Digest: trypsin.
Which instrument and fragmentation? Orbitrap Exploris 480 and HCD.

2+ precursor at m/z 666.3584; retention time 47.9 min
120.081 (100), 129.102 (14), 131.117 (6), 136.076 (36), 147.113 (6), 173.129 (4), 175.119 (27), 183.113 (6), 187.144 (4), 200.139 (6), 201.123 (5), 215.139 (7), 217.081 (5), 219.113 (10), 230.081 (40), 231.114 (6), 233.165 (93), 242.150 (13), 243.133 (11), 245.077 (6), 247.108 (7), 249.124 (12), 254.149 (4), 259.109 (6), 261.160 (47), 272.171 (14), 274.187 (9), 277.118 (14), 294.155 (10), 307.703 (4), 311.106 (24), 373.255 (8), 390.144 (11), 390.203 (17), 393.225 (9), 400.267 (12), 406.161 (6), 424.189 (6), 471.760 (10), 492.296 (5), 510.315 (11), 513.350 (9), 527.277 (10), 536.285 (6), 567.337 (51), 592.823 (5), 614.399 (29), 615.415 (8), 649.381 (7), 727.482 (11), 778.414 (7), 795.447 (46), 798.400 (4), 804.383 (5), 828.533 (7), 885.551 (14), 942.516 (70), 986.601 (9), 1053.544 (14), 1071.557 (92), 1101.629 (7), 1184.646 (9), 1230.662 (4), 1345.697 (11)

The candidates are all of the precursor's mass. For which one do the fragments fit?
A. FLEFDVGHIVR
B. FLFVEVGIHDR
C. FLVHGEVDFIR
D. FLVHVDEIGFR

Option: A; peptide: FLEFDVGHIVR.

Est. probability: 0.99
Assigned peaks:
120.081 immonium F
175.119 y1
215.139 internal LE-CO
233.165 a2
243.133 internal LE
249.124 internal EF-CO
259.109 internal EF-H2O
261.160 b2
274.187 y2
277.118 internal EF
294.155 internal VGH
390.203 b3
471.760 y8++
527.277 y9-H2O++
536.285 y9++
592.823 y10++
778.414 y7-NH3
795.447 y7
942.516 y8
1053.544 y9-H2O
1071.557 y9
1184.646 y10
Apparently also in the isolation window: YM(+15.99)LQVDEDTGTITIKPR (3+), giving y2 272.171, b2 311.106, y3 400.267, b3 424.189, y4 513.350, y5 614.399, y6 727.482, y7 828.533, y8 885.551, y9 986.601, y10 1101.629, y11 1230.662, y12 1345.697